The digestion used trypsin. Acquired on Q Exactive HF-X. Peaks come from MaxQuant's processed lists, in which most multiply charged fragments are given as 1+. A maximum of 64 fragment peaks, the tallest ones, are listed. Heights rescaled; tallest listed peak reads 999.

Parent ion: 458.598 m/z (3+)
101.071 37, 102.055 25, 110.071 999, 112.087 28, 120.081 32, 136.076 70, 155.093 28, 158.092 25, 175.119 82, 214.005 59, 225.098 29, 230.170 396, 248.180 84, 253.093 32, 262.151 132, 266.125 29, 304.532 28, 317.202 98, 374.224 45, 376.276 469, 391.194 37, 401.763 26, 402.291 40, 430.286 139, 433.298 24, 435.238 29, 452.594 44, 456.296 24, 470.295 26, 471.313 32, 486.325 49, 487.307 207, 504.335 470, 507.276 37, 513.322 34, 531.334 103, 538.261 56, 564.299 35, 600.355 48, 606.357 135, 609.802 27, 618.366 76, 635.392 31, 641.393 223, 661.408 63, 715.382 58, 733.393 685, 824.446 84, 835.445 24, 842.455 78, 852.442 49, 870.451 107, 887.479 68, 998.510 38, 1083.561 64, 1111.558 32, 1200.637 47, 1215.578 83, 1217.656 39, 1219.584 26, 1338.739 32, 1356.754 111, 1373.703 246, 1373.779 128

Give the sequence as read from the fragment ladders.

Precursor m/z 458.598, charge 3+, neutral mass 1372.772 Da.

The y ladder begins at 19.018 (water plus a proton) and is read from the C-terminus:
y1 376.276: +357.258 = K(+229.16)
y2 504.335: +128.059 = Q
y3 641.393: +137.058 = H
From the final y ion to the full peptide (MH+): 732.39 = a gap (residues unknown)

b ladder (N-terminus first), start = proton (1.007):
b1 317.202: +316.195 = S with the terminal +229.16
b2 430.286: +113.084 = L/I
b3 531.334: +101.048 = T
b4 618.366: +87.032 = S
b5 733.393: +115.027 = a gap consistent with D
b6 870.451: +137.058 = H
b7 998.510: +128.059 = Q
The last b ion falls 357.26 short of MH+ minus water, which corresponds to K(+229.16)

Together the steps give [TMT6plex]-SLTS[115.027 Da]HQK[TMT6plex], with each open stretch written as its mass. L = Leu or Ile.

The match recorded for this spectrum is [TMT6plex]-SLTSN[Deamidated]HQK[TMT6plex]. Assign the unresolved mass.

Gap 115.027 -> N[Deamidated] (115.027)
The peptide's calculated mass is 1372.772 Da.

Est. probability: 99%
Fragment matches: immonium Q 101.071, immonium H 110.071, int N[Deamidated]H-CO 225.098, cleaved tag 230.170, int N[Deamidated]H 253.093, int HQ 266.125, b1 317.202, y1 376.276, a2 402.291, b2 430.286, parent-H2O 3+ 452.594, y2-H2O 486.325, y2-NH3 487.307, y2 504.335, b3-H2O 513.322, b3 531.334, b4-H2O 600.355, b4 618.366, y3 641.393, b5-H2O 715.382, b5 733.393, a6 842.455, b6-H2O 852.442, b6 870.451, b7 998.510, parent 1373.779